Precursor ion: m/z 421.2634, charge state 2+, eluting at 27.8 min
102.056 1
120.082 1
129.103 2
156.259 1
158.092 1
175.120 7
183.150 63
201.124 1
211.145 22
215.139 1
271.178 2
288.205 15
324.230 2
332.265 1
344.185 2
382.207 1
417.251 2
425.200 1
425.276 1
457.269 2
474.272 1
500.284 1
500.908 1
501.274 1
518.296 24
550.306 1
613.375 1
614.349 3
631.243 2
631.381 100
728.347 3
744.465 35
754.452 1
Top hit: PILTELR
ID confidence: 0.99
PTMs: none | Formula: C38H68N10O11 | Precursor mass error: +6.3 ppm | Cleavages seen: 6 of 6 | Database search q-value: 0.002 | Source protein: M20/DapE protein YgeY (DEACI_0290, A0A8S0W5B2) | Location: 212-218 | Species: Acididesulfobacillus acetoxydans | Measured neutral mass: 840.512 Da | Order not shown by the fragments: none
Peak annotations: 631.381: y5, 183.150: a2, 744.465: y6, 518.296: y4, 211.145: b2, 288.205: y2, 175.120: y1, 614.349: y5-NH3, 324.230: b3, 417.251: y3, 271.178: y2-NH3, 457.269: internal-ILTE, 344.185: internal-LTE, 215.139: internal-LT, 158.092: y1-NH3, 102.056: immonium E, 500.284: y4-H2O, 425.276: b4, 613.375: y5-H2O, 501.274: y4-NH3

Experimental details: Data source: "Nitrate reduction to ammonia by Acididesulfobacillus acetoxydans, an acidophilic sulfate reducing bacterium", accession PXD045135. Species sampled: Acididesulfobacillus acetoxydans. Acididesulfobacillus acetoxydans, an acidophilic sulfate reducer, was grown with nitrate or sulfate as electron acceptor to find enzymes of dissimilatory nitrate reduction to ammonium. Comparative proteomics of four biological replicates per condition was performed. Recorded for this sample: strain: DSM 29876; material: cells; medium: anoxic basal medium with glycerol and yeast extract; time: mid-exponential phase; treatment: sulfate as electron acceptor (20 mM sulfate). The proteins were cleaved with trypsin. Data were collected with HCD fragmentation on Orbitrap Exploris 480.